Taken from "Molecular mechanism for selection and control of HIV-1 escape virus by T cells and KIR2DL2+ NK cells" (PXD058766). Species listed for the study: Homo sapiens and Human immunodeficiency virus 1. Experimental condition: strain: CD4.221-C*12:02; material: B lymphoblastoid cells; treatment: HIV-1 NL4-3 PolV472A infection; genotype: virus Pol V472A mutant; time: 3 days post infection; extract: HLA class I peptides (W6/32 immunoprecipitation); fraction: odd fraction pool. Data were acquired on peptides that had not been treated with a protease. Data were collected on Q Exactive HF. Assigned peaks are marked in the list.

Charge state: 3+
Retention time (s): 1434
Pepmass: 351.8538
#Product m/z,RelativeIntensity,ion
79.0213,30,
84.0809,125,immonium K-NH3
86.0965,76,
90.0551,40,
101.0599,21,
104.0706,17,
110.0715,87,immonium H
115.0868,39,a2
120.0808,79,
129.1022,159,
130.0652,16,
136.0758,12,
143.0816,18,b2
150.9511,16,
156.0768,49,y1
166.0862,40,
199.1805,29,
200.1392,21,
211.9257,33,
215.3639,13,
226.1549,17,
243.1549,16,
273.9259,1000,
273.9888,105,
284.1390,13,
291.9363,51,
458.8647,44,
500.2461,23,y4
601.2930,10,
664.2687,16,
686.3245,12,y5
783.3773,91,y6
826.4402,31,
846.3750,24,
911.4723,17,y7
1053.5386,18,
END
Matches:
#1 AAKPWTKDH	0.90
Mods: none | Calculated mass: 1052.5403 Da | Precursor mass error: -0.7 ppm | Explained intensity: 19% | Bond coverage: 5 of 8 | Observed mass: 1052.540 Da | Order not fixed by the main ion series: T6-D8